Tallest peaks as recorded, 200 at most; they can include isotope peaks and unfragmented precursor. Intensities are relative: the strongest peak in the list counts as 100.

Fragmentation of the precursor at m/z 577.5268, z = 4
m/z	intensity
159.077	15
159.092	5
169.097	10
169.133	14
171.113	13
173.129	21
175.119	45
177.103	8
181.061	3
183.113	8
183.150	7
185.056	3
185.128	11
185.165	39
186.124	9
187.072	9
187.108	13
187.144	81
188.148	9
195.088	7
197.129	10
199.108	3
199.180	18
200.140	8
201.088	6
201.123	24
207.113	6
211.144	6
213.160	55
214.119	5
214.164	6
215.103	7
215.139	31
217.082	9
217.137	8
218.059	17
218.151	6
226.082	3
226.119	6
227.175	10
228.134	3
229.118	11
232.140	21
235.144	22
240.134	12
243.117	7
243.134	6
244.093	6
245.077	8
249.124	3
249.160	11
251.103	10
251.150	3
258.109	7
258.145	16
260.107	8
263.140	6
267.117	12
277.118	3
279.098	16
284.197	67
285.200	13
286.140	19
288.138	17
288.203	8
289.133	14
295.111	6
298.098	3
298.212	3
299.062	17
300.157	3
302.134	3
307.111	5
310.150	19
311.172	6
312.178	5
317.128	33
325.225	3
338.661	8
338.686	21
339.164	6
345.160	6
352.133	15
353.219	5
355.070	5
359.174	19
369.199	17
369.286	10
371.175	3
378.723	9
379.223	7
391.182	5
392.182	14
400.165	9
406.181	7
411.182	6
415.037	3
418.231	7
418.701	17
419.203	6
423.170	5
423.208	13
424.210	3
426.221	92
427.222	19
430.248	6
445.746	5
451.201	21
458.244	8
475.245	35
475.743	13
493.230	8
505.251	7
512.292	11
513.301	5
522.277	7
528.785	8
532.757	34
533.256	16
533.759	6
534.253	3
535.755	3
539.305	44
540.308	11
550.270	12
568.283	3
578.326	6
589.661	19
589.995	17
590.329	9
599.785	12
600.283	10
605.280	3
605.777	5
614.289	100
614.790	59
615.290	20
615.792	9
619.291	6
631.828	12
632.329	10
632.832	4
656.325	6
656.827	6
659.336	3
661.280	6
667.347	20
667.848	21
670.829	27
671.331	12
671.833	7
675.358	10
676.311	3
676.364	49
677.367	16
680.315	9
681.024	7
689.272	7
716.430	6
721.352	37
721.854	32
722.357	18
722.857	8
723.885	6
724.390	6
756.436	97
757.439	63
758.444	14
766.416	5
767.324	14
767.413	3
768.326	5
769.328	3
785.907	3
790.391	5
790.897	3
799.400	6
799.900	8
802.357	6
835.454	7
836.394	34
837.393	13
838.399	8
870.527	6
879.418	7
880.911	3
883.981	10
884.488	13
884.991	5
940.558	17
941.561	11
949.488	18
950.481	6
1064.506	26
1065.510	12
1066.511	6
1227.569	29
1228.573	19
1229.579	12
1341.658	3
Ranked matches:
- VGMYVC[Carbamidomethyl]GVTIYDLC[Carbamidomethyl]HIGHGR (prob. 99%)
Formula: C100H155N29O28S3 | Theoretical neutral mass: 2306.0758 Da | Precursor mass error: +1.0 ppm | Intensity explained: 44% | Backbone bonds with an ion: 17 of 19 | Protein match: Cysteine--tRNA ligase (cysS, B6EH43) | Protein positions: 23-42 | Taxon: Aliivibrio salmonicida | Order taken from the database: V1-M3
Fragment matches: 175.12 y1; 232.14 y2; 240.13 int. GVT-H2O; 258.15 int. GVT; 288.14 b3; 317.13 int. VC[Carbamidomethyl]G; 338.69 y6++; 352.13 int. GMY; 369.20 y3; 392.18 int. IYD; 411.18 int. LC[Carbamidomethyl]H; 418.70 y7++; 419.20 y7++ M+1; 423.17 int. YVC[Carbamidomethyl]; 423.21 a4; 424.21 a4 M+1; 426.22 y4; 427.22 y4 M+1; 451.20 b4; 475.25 y8++; 475.74 y8++ M+1; 493.23 int. TIYD; 522.28 y5-NH3; 532.76 y9++; 533.26 y9++ M+1; 533.76 y9++ M+2; 539.31 y5; 540.31 y5 M+1; 550.27 b5; 605.28 y10-H2O++; 605.78 y10-NH3++; 614.29 y10++; 614.79 y10++ M+1; 615.29 y10++ M+2; 615.79 y10++ M+3; 659.34 y6-NH3; 670.83 y11++; 671.33 y11++ M+1; 671.83 y11++ M+2; 676.36 y6; 677.37 y6 M+1; 721.35 y12++; 721.85 y12++ M+1; 722.36 y12++ M+2; 722.86 y12++ M+3; 767.32 b7; 768.33 b7 M+1; 769.33 b7 M+2; 790.39 y14-H2O++; 790.90 y14-H2O++ M+1; 799.40 y14++; 799.90 y14++ M+1; 836.39 y7; 837.39 y7 M+1; 838.40 y7 M+2; 879.42 y15++; 949.49 y8; 1064.51 y9; 1065.51 y9 M+1; 1066.51 y9 M+2; 1227.57 y10; 1228.57 y10 M+1; 1229.58 y10 M+2

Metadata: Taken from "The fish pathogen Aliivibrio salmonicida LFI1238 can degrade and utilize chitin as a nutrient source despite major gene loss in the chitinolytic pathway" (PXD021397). The sample material stems from Aliivibrio salmonicida LFI1238. Protein cleavage by trypsin. Measured on Q Exactive (HCD).